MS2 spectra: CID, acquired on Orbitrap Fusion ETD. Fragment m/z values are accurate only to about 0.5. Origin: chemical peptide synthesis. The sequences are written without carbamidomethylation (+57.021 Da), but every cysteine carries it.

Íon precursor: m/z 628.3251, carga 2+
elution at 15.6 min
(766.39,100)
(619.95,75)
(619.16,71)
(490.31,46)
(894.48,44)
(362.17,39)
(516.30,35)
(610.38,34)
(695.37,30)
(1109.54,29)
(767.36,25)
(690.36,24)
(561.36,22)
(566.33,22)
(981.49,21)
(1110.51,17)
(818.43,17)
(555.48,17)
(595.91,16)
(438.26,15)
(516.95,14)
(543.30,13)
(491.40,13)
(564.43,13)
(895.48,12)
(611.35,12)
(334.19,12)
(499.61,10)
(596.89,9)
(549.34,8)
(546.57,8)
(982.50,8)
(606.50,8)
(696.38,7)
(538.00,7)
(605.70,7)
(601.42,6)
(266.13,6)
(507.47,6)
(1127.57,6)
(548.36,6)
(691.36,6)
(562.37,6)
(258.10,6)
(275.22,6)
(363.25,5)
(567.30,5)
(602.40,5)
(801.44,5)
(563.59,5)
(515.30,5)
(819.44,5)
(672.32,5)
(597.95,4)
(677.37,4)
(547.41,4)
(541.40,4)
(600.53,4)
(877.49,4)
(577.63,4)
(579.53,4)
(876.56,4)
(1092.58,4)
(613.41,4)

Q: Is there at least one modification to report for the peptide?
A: Yes, it bears cyclisation to pyroglutamate on the N-terminus.

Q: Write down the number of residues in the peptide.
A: Peptide length = 10 residues.

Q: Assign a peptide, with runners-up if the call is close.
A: [-17.0265]-QLHKAEQYQK
Reliability: 99%
Not ruled out: none in contention

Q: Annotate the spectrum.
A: {"275.22": "y2+", "438.26": "y3+", "566.33": "y4+", "695.37": "y5+", "766.39": "y6+", "894.48": "y7+", "516.30": "y8++", "362.17": "b3+", "490.31": "b4+", "561.36": "b5+", "690.36": "b6+", "818.43": "b7+", "981.49": "b8+", "1109.54": "b9+", "555.48": "b9++", "258.10": "y2-NH3+", "548.36": "y4-H2O+", "549.34": "y4-NH3+", "677.37": "y5-H2O+", "876.56": "y7-H2O+", "877.49": "y7-NH3+", "1127.57": "y9-NH3+", "543.30": "b5-H2O+", "672.32": "b6-H2O+", "801.44": "b7-NH3+", "1092.58": "b9-NH3+", "334.19": "a3+", "619.16": "precursor-H2O++", "363.25": "b3+ M+1", "491.40": "b4+ M+1", "562.37": "b5+ M+1", "567.30": "y4+ M+1", "691.36": "b6+ M+1", "696.38": "y5+ M+1", "767.36": "y6+ M+1", "819.44": "b7+ M+1", "895.48": "y7+ M+1", "982.50": "b8+ M+1", "1110.51": "b9+ M+1"}

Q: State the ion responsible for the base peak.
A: m/z 766.39: y6+, the last 6 residues (AEQYQK), charge 1+.

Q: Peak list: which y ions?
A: y2, y3, y4, y5, y6, y7 and y8.

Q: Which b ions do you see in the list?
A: b3, b4, b5, b6, b7, b8 and b9.